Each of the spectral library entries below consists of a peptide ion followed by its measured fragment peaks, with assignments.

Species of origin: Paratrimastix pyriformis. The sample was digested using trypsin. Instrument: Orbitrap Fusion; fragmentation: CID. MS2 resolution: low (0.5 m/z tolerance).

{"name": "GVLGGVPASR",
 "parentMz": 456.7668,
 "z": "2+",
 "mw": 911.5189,
 "mz": [157.16,158.14,175.10,176.04,225.14,230.20,248.24,270.28,299.29,301.14,327.20,333.05,341.04,343.09,345.19,346.39,376.48,378.78,379.66,383.36,384.19,388.22,397.15,418.65,424.72,430.34,431.50,432.29,432.92,433.98,435.61,438.13,438.85,440.23,443.85,445.30,447.13,447.92,450.94,452.18,483.26,496.57,504.36,505.29,526.21,529.07,574.10,575.26,576.25,586.26,593.36,594.38,605.96,607.06,611.22,612.34,643.28,665.23,737.25,738.30,755.19,756.33,757.30,758.25],
 "y": [8,5,14,4,8,6,5,22,8,4,17,7,6,4,9,10,16,100,4,4,8,11,39,5,17,99,7,27,49,7,16,6,10,6,23,5,10,25,19,9,59,18,22,15,5,9,11,23,9,25,7,4,4,6,6,5,62,5,6,20,6,30,12,7],
 "annotation": ["","","y1","","","","","b3","","","b4","y3","","","","","","y8++","","","b5","","","","","y4","y4 13C","","","","","","","","","","","prec-H2O++","","","b6","","","","","","","","","y6","","","","","","","y7","","","b9","","y8","y8 13C",""]}
ID confidence: 99%

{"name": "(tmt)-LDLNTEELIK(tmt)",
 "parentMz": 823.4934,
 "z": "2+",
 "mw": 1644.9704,
 "mz": [230.29,315.34,343.28,359.25,360.29,375.61,376.32,386.36,416.27,458.29,459.38,489.42,543.37,571.25,579.29,588.42,602.41,657.56,685.40,692.31,713.40,731.51,742.39,744.63,746.15,758.48,768.61,786.47,800.44,801.51,805.74,814.40,815.01,842.48,860.54,897.60,915.56,961.65,1016.52,1044.71,1058.65,1075.73,1118.84,1129.74,1157.80,1170.87,1188.90,1190.47,1270.84,1271.71,1286.77,1288.83,1303.92,1304.85,1416.93,1471.02,1474.01,1475.12,1487.96,1489.01,1490.96,1491.94,1492.74,1493.63],
 "y": [4,8,17,3,3,4,54,4,4,100,5,28,5,18,10,3,37,5,29,7,4,34,4,8,13,5,6,13,4,15,9,50,60,4,18,6,28,26,4,55,7,31,3,3,52,4,81,3,52,9,4,6,41,4,17,4,6,4,19,28,29,50,6,4],
 "annotation": ["","a1","b1","y1-NH3","","","y1","","","b2","b2 13C","y2","a3","b3","","","y3","a4","b4","","y4-H2O","y4","","","","a5","b5-H2O","b5","","","","prec-H2O++","","y5-H2O","y5","b6-H2O","b6","y6","a7","b7","y7-NH3","y7","","a8","b8","y8-H2O","y8","","b9","b9 13C","y9-NH3","","y9","y9 13C","","","","","","","","","",""]}
ID confidence: 99%